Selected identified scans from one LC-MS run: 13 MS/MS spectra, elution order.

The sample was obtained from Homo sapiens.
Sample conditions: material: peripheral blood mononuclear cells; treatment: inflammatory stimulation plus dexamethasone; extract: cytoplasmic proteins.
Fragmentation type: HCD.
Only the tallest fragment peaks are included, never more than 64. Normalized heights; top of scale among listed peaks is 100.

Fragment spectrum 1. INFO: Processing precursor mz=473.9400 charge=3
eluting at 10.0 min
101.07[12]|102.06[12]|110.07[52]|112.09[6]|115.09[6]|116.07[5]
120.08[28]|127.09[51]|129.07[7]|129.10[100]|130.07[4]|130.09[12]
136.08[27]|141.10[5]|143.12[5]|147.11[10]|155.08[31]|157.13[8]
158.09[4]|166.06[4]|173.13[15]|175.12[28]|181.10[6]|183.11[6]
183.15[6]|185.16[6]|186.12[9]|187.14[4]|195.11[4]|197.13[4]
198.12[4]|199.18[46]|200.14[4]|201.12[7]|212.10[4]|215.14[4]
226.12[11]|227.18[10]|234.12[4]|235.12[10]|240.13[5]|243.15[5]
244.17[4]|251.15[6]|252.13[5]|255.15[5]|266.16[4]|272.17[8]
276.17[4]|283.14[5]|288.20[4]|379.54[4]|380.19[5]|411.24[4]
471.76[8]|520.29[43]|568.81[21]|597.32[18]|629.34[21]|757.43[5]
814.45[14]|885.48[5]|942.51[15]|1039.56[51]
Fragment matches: 1039.56 is y(11) | 199.18 is a(2) | 520.29 is y(11)++ | 175.12 is y(1) | 629.34 is y(6) | 568.81 is y(12)++ | 597.32 is y(13)++ | 942.51 is y(10) | 814.45 is y(8) | 101.07 is imm. Q | 226.12 is PGA internal | 227.18 is b(2) | 272.17 is y(2) | 471.76 is y(10)++ | 112.09 is imm. R-NH3 | 380.19 is PPGAG internal | 255.15 is y(2)-NH3 | 283.14 is PGAG internal | 243.15 is GKG internal | 757.43 is y(7) | 252.13 is GPP internal | 885.48 is y(9) | 379.54 is y(12)+++ | 411.24 is PGAGK internal | 158.09 is y(1)-NH3
First choice: LLGPPGAGKGTQAPR [99%]
Elemental formula: C62H106N20O18
Monoisotopic mass: 1418.7994 Da
Bond coverage: 10 of 14

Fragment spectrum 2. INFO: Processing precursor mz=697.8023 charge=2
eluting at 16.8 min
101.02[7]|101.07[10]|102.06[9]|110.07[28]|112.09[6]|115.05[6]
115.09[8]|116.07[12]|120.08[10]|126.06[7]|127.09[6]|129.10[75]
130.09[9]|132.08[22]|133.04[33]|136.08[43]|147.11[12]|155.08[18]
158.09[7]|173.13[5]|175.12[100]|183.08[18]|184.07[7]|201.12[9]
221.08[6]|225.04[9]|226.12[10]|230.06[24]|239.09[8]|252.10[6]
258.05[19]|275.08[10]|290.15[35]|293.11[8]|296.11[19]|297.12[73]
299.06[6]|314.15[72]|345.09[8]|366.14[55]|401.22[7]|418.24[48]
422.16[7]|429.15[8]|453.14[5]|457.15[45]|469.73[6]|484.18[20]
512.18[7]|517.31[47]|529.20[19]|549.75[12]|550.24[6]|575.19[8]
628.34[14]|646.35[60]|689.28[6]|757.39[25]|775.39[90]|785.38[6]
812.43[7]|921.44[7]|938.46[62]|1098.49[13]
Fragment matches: 175.12 is y(1) | 775.39 is y(6) | 297.12 is b(3) | 938.46 is y(7) | 646.35 is y(5) | 418.24 is y(3) | 517.31 is y(4) | 457.15 is b(4) | 136.08 is imm. Y | 290.15 is y(2) | 133.04 is imm. C(cam) | 757.39 is y(6)-H2O | 183.08 is b(2) | 155.08 is a(2) | 628.34 is y(5)-H2O | 1098.49 is y(8) | 549.75 is y(8)++ | 101.07 is imm. Q | 275.08 is NC[Carbamidomethyl] internal | 102.06 is imm. E | 293.11 is YE internal | 429.15 is a(4) | 158.09 is y(1)-NH3 | 401.22 is y(3)-NH3 | 422.16 is YEE internal | 469.73 is y(7)++ | 112.09 is imm. R-NH3 | 453.14 is C[Carbamidomethyl]YE internal
First choice: [Gln->pyro-Glu]-QANC[Carbamidomethyl]YEEVKDR [99%]
Elemental formula: C57H87N17O22S
Monoisotopic mass: 1393.5932 Da
Bond coverage: 9 of 10

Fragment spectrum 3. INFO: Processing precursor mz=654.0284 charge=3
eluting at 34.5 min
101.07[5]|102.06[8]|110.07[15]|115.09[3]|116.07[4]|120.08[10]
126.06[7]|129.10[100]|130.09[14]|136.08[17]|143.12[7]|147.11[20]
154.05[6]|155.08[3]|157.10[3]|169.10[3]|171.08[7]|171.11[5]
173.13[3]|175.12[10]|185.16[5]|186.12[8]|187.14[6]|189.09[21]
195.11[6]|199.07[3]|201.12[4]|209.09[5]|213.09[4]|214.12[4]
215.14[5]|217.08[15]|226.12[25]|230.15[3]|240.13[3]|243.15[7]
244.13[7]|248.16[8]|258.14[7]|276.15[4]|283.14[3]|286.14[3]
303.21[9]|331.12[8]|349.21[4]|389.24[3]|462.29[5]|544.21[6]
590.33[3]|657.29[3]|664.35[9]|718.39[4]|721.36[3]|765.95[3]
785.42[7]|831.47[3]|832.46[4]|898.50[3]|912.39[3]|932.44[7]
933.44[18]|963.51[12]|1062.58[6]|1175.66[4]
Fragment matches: 129.10 is y(1)-H2O | 189.09 is a(2) | 147.11 is y(1) | 217.08 is b(2) | 130.09 is y(1)-NH3 | 963.51 is y(9) | 664.35 is y(6) | 331.12 is b(3) | 102.06 is imm. E | 248.16 is y(2) | 785.42 is b(7) | 1062.58 is y(10) | 462.29 is y(4) | 116.07 is y(2)-NH3++ | 1175.66 is y(11) | 349.21 is y(3) | 898.50 is b(8) | 230.15 is y(2)-H2O | 199.07 is b(2)-H2O | 765.95 is y(14)++
First choice: SENVNKLLVGNKSDLTTK [99%]
Elemental formula: C83H146N24O30
Monoisotopic mass: 1959.0637 Da
Bond coverage: 11 of 17

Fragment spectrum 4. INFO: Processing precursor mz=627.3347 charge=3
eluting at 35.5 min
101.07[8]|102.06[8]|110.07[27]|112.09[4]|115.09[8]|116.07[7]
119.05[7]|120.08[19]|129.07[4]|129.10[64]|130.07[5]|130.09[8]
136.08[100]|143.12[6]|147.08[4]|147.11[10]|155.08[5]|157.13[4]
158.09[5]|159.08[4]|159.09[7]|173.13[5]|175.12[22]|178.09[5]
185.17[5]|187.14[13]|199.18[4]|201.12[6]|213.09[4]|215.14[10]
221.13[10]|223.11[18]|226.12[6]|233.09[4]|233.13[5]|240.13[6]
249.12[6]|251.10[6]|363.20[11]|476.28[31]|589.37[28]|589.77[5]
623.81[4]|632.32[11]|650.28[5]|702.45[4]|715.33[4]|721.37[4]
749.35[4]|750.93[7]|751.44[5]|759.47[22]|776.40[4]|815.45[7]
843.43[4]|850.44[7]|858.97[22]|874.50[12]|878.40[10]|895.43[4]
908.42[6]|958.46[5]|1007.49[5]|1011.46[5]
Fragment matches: 136.08 is imm. Y | 476.28 is y(4) | 589.37 is y(5) | 759.47 is y(7) | 175.12 is y(1) | 858.97 is y(15)++ | 223.11 is a(2) | 187.14 is LT-CO internal | 874.50 is y(8) | 363.20 is y(3) | 215.14 is LT internal | 878.40 is b(7) | 102.06 is imm. E | 815.45 is y(14)++ | 750.93 is y(13)++ | 251.10 is b(2) | 650.28 is b(5) | 158.09 is y(1)-NH3 | 589.77 is b(10)++ | 112.09 is imm. R-NH3 | 721.37 is a(6) | 702.45 is y(6) | 233.09 is b(2)-H2O | 749.35 is b(6)
First choice: YSENRVEKDGLILTSR [99%]
Elemental formula: C80H134N24O28
Monoisotopic mass: 1878.9799 Da
Bond coverage: 13 of 15

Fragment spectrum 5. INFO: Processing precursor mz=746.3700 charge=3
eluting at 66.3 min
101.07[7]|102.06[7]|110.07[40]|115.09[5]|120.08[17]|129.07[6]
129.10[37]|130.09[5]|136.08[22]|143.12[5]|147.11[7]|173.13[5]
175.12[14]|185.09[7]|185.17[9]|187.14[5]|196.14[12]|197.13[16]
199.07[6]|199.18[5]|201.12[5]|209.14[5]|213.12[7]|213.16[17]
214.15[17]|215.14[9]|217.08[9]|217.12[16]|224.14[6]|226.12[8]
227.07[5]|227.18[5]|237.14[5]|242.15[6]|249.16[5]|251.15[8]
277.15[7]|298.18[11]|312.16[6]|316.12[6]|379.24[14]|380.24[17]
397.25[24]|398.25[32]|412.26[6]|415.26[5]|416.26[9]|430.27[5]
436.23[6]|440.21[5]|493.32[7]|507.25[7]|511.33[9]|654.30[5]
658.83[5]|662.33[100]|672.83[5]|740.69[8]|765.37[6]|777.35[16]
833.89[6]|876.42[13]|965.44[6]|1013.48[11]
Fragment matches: 662.33 is y(5) | 110.07 is imm. H | 214.15 is a(2) | 120.08 is imm. F | 777.35 is y(6) | 175.12 is y(1) | 876.42 is y(7) | 1013.48 is y(8) | 217.08 is SE internal | 740.69 is prec-NH3+++ | 251.15 is LH internal | 102.06 is imm. E | 507.25 is y(8)++ | 101.07 is a(1) | 242.15 is b(2) | 436.23 is y(3) | 199.07 is SE-H2O internal | 224.14 is b(2)-H2O | 312.16 is b(3)-NH3 | 833.89 is y(13)++ | 765.37 is y(12)++ | 201.12 is LS internal | 672.83 is b(11)-NH3++ | 237.14 is HV internal | 440.21 is b(4)-H2O | 173.13 is LS-CO internal | 209.14 is HV-CO internal
First choice: QLSELHC[Carbamidomethyl]DKLHVDPENFR [90%]
Elemental formula: C96H149N29O31S
Monoisotopic mass: 2236.0695 Da
Bond coverage: 9 of 17

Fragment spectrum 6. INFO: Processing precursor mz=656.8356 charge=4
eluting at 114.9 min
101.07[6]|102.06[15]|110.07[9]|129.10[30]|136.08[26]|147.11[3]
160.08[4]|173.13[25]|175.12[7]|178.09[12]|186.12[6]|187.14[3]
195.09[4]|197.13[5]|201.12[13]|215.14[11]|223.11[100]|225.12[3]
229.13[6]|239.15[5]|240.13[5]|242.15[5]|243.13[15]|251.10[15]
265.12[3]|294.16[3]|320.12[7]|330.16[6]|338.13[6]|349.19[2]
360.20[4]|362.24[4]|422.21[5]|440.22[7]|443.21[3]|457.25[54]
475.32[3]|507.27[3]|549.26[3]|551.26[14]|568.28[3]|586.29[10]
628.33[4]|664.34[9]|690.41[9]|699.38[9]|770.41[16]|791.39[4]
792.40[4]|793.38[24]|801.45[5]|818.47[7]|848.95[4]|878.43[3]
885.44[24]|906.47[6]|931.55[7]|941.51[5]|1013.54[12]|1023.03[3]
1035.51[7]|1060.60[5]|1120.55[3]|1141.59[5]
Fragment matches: 223.11 is a(2) | 457.25 is y(4) | 136.08 is imm. Y | 173.13 is SL-CO internal | 885.44 is y(8) | 770.41 is y(7) | 251.10 is b(2) | 102.06 is imm. E | 243.13 is LE internal | 201.12 is SL internal | 1013.54 is y(9) | 215.14 is LE-CO internal | 586.29 is y(5) | 699.38 is y(6) | 175.12 is y(1) | 320.12 is b(3)-H2O | 440.22 is y(4)-NH3 | 229.13 is y(4)++ | 101.07 is imm. Q | 186.12 is GK internal | 330.16 is SLE internal | 338.13 is b(3) | 1141.59 is y(10) | 242.15 is IQ internal | 941.51 is y(17)++ | 360.20 is y(3) | 848.95 is y(15)++ | 507.27 is y(9)++ | 225.12 is LE-H2O internal | 443.21 is AELE internal | 1023.03 is y(18)++ | 568.28 is y(5)-H2O | 349.19 is YGK internal
First choice: SYSLEYGKAELEIQKDALEPGQR [99%]
Elemental formula: C115H182N30O40
Monoisotopic mass: 2623.3130 Da
Bond coverage: 14 of 22

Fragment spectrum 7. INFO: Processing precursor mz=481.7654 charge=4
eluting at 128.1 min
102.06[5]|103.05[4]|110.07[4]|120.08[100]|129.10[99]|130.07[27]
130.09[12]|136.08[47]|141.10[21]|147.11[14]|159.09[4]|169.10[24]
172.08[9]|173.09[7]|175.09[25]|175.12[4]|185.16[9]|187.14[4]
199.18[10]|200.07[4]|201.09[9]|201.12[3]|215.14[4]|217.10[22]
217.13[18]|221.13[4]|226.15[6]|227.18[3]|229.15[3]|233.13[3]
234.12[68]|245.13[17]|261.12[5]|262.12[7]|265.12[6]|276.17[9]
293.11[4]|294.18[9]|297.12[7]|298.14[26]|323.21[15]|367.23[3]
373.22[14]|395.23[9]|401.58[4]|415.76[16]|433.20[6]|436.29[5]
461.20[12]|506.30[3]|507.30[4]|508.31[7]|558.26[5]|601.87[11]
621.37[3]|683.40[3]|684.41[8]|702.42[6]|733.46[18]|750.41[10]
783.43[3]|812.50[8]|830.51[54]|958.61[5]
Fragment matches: 120.08 is imm. F | 129.10 is y(1)-H2O | 234.12 is a(2) | 830.51 is y(7) | 136.08 is imm. Y | 298.14 is PAE internal | 169.10 is PA internal | 141.10 is PA-CO internal | 217.13 is FP-CO internal | 733.46 is y(6) | 245.13 is FP internal | 415.76 is y(7)++ | 323.21 is KPP internal | 147.11 is y(1) | 373.22 is PFK internal | 461.20 is PAEY internal | 130.09 is y(1)-NH3 | 601.87 is y(10)++ | 395.23 is y(3) | 276.17 is y(2)-H2O | 201.09 is AE internal | 294.18 is y(2) | 812.50 is y(7)-H2O | 684.41 is PPKITF internal | 262.12 is b(2) | 508.31 is y(4) | 173.09 is AE-CO internal | 226.15 is KP internal | 265.12 is EY-CO internal | 958.61 is y(8) | 102.06 is imm. E | 558.26 is PAEYP internal | 436.29 is PPKI internal | 261.12 is YP internal | 215.14 is IT internal | 401.58 is y(10)+++ | 293.11 is EY internal | 187.14 is IT-CO internal | 683.40 is y(11)++ | 233.13 is YP-CO internal | 367.23 is y(6)++ | 783.43 is y(13)++
First choice: NFPAEYPFKPPKITFK [99%]
Elemental formula: C96H138N20O22
Monoisotopic mass: 1923.0295 Da
Bond coverage: 11 of 15

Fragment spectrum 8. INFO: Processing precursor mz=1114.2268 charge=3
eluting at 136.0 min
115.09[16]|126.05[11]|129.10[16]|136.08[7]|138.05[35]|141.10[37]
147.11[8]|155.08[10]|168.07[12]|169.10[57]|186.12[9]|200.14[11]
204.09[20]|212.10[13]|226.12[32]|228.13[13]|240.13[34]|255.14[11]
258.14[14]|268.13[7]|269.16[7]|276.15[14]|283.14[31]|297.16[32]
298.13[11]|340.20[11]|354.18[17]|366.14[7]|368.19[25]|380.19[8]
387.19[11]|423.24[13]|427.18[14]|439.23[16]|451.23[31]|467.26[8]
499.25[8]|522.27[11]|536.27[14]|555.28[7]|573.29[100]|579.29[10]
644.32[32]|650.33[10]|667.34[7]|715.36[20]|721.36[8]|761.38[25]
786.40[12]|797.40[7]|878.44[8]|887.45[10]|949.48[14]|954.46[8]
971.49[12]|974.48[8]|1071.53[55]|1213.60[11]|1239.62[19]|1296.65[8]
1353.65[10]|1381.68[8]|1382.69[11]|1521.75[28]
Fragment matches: 573.29 is y(5) | 169.10 is PA internal | 1071.53 is y(11) | 141.10 is PA-CO internal | 240.13 is APA internal | 297.16 is PAAG internal | 226.12 is GPA internal | 644.32 is y(6) | 451.23 is PAGGPA internal | 283.14 is AGGP internal | 1521.75 is y(17) | 761.38 is y(17)++ | 368.19 is PAAGA internal | 715.36 is y(7) | 1239.62 is y(13) | 354.18 is b(4)-H2O | 439.23 is PAAGAA internal | 129.10 is y(1)-H2O | 536.27 is y(11)++ | 258.14 is y(2)-H2O | 276.15 is y(2) | 427.18 is PAEE internal | 212.10 is GGP internal | 228.13 is b(2) | 786.40 is y(8) | 971.49 is b(9) | 1382.69 is b(15) isotope | 387.19 is y(3)-H2O | 200.14 is a(2) | 1213.60 is b(13) | 155.08 is GP internal | 1353.65 is y(15) | 887.45 is y(9) | 1296.65 is y(14) | 1381.68 is b(15) | 467.26 is b(5)-H2O | 499.25 is PSTAAA internal | 974.48 is y(10) | 147.11 is y(1) | 380.19 is PAGGP internal | 954.46 is b(9)-NH3 | 268.13 is b(3)-NH3 | 555.28 is y(5)-H2O
First choice: NIGSLIC[Carbamidomethyl]NVGAGGPAPAAGAAPAGGPAPSTAAAPAEEK [90%]
Elemental formula: C142H230N42O49S
Monoisotopic mass: 3339.6518 Da
Bond coverage: 17 of 37

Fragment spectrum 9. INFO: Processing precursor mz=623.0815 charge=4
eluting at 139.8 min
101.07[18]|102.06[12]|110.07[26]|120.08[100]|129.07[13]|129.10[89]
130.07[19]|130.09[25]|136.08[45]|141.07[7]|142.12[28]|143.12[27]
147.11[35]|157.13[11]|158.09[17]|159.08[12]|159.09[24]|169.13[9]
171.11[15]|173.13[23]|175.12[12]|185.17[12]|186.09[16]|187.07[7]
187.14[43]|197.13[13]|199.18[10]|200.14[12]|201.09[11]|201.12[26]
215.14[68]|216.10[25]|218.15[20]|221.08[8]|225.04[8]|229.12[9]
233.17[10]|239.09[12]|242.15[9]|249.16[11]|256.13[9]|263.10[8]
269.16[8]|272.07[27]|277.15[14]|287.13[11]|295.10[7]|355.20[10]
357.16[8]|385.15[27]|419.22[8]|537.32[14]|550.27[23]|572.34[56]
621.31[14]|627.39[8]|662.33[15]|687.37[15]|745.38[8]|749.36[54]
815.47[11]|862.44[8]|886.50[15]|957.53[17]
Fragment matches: 120.08 is imm. F | 129.10 is y(1)-H2O | 215.14 is b(2) | 572.34 is y(6) | 187.14 is a(2) | 147.11 is y(1) | 201.12 is y(2)-NH3 | 130.09 is y(1)-NH3 | 159.09 is imm. W | 218.15 is y(2) | 101.07 is imm. Q | 957.53 is y(10) | 687.37 is y(7) | 886.50 is y(9) | 197.13 is b(2)-H2O | 200.14 is y(2)-H2O | 102.06 is imm. E | 287.13 is TNA internal | 815.47 is y(8) | 355.20 is PSAV internal | 256.13 is PSA internal | 242.15 is AVA internal
First choice: ITNAETAKEWFLQAAKDPSAVAK [90%]
Elemental formula: C112H177N29O35
Monoisotopic mass: 2488.2962 Da
Bond coverage: 8 of 22

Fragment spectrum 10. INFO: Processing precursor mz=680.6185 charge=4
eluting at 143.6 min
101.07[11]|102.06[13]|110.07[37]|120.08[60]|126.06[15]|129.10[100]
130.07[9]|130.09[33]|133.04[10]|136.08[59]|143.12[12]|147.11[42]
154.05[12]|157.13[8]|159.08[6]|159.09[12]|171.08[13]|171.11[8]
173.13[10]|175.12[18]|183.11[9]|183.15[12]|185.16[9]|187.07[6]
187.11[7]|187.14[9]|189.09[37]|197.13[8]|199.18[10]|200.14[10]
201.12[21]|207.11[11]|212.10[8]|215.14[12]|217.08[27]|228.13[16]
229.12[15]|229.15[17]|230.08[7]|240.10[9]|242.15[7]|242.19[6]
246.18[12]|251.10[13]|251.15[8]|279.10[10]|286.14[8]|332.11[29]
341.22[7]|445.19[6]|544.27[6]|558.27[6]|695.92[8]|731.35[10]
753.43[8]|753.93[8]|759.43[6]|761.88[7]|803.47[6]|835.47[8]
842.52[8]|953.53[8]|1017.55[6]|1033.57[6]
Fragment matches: 129.10 is y(1)-H2O | 120.08 is imm. F | 136.08 is imm. Y | 147.11 is y(1) | 189.09 is a(2) | 110.07 is imm. H | 130.09 is y(1)-NH3 | 332.11 is b(3) | 217.08 is b(2) | 201.12 is DL-CO internal | 229.15 is y(2)-NH3 | 229.12 is DL internal | 102.06 is imm. E | 143.12 is GL-CO internal | 246.18 is y(2) | 753.93 is y(13)++ isotope | 171.11 is GL internal | 695.92 is y(12)++ | 753.43 is y(13)++ | 242.15 is AGL internal | 341.22 is AGLV internal | 242.19 is LK internal | 558.27 is b(5) | 445.19 is b(4) | 1017.55 is y(17)++
First choice: SEDLLKEHYVDLKDRPFFAGLVK [90%]
Elemental formula: C126H195N31O36
Monoisotopic mass: 2718.4381 Da
Bond coverage: 9 of 22

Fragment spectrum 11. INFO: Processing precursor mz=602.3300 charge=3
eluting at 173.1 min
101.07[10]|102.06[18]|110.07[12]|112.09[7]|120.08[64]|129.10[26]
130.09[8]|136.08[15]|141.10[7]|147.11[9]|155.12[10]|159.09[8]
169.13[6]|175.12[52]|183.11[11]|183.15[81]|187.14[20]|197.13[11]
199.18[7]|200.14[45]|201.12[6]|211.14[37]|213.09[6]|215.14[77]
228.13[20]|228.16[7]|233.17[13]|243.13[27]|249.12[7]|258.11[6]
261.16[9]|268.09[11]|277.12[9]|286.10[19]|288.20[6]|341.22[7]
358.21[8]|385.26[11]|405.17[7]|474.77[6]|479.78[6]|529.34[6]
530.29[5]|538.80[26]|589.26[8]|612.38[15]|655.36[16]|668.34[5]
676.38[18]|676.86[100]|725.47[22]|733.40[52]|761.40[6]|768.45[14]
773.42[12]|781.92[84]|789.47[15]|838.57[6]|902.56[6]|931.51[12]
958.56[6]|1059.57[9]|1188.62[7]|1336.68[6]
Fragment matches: 676.86 is y(10)++ | 781.92 is y(12)++ | 183.15 is PL-CO internal | 215.14 is a(2) | 120.08 is imm. F | 733.40 is y(11)++ | 175.12 is y(1) | 200.14 is IN-CO internal | 211.14 is PL internal | 243.13 is b(2) | 538.80 is y(8)++ | 228.13 is IN internal | 102.06 is imm. E | 655.36 is y(5)-NH3 | 136.08 is imm. Y | 768.45 is y(6)-NH3 | 233.17 is LF-CO internal | 773.42 is y(12)-NH3++ | 931.51 is y(7)-NH3 | 101.07 is imm. Q | 1059.57 is y(8)-NH3 | 277.12 is FE internal | 261.16 is LF internal | 358.21 is PLF internal | 405.17 is FEQ internal | 1188.62 is y(9)-NH3 | 112.09 is imm. R-NH3 | 249.12 is FE-CO internal | 474.77 is y(7)++ | 258.11 is EQ internal | 530.29 is y(8)-NH3++ | 668.34 is y(10)-NH3++
First choice: LEPLFEQYINNLRR [90%]
Elemental formula: C82H129N23O23
Monoisotopic mass: 1803.9632 Da
Bond coverage: 6 of 13

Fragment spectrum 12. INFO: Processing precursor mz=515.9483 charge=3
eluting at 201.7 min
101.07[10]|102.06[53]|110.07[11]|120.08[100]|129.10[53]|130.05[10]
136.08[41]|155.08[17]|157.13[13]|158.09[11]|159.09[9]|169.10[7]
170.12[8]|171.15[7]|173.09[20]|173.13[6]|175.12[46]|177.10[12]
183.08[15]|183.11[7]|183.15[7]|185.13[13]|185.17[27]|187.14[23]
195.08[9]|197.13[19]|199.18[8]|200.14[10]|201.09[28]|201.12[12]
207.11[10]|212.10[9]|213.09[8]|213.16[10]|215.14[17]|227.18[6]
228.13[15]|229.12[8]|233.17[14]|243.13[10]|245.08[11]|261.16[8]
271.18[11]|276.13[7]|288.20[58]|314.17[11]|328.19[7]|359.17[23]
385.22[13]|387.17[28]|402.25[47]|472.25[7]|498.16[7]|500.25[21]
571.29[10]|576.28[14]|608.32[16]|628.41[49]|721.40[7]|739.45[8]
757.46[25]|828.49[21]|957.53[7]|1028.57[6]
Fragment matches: 120.08 is imm. F | 288.20 is y(2) | 102.06 is a(1) | 628.41 is y(5) | 402.25 is y(3) | 175.12 is y(1) | 201.09 is b(2) | 387.17 is b(4)-H2O | 757.46 is y(6) | 828.49 is y(7) | 500.25 is b(5)-H2O | 173.09 is a(2) | 215.14 is EL-CO internal | 228.13 is LN internal | 183.08 is b(2)-H2O | 233.17 is FL-CO internal | 157.13 is LA-CO internal | 385.22 is y(3)-NH3 | 185.13 is LA internal | 271.18 is y(2)-NH3 | 314.17 is LAE internal | 158.09 is y(1)-NH3 | 571.29 is b(6)-H2O | 243.13 is EL internal | 200.14 is LN-CO internal | 199.18 is LL-CO internal | 261.16 is FL internal | 739.45 is y(6)-H2O | 957.53 is y(8) | 276.13 is AGF internal | 1028.57 is y(9) | 227.18 is LL internal
First choice: EAGFLAEAELLNLR [99%]
Elemental formula: C69H112N18O22
Monoisotopic mass: 1544.8199 Da
Bond coverage: 9 of 13

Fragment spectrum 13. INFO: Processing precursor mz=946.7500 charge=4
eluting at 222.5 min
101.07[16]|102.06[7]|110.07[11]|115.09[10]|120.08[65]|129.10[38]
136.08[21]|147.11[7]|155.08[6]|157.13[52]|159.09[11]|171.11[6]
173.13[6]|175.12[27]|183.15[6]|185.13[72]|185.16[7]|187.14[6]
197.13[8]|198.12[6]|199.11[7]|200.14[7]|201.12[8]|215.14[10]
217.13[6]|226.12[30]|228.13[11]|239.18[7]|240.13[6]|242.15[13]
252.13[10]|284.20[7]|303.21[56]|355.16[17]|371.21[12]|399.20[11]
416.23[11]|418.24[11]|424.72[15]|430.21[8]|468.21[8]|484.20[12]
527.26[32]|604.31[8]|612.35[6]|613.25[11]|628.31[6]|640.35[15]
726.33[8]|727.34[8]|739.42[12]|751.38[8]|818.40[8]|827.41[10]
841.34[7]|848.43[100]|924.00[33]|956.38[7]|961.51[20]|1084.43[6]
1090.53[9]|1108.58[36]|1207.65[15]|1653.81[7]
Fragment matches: 848.43 is y(7) | 185.13 is b(2) | 120.08 is imm. F | 303.21 is y(2) | 157.13 is a(2) | 1108.58 is y(9) | 924.00 is y(16)++ | 527.26 is PPGFQ internal | 226.12 is PQ internal | 175.12 is y(1) | 961.51 is y(8) | 355.16 is PQE internal | 101.07 is imm. Q | 1207.65 is y(10) | 640.35 is PPGFQL internal | 424.72 is y(7)++ | 242.15 is IQ internal | 484.20 is PQEE internal | 418.24 is y(3) | 613.25 is PQEEE internal | 228.13 is QV internal | 399.20 is PPGF internal | 252.13 is PPG internal | 604.31 is y(5) | 751.38 is y(6) | 726.33 is PQEEEL internal | 197.13 is VP internal | 201.12 is VT internal | 430.21 is PGFQ internal | 199.11 is TP internal | 102.06 is imm. E | 200.14 is QV-CO internal | 284.20 is b(3) | 155.08 is PG internal | 171.11 is TP-CO internal | 173.13 is VT-CO internal | 198.12 is PQ-CO internal
First choice: ALVPQEEELDDQKIQVTPPGFQLVFLPFADDKR via the M+1 peak [90%]
Elemental formula: C173H268N42O53
Monoisotopic mass: 3781.9567 Da
Bond coverage: 12 of 32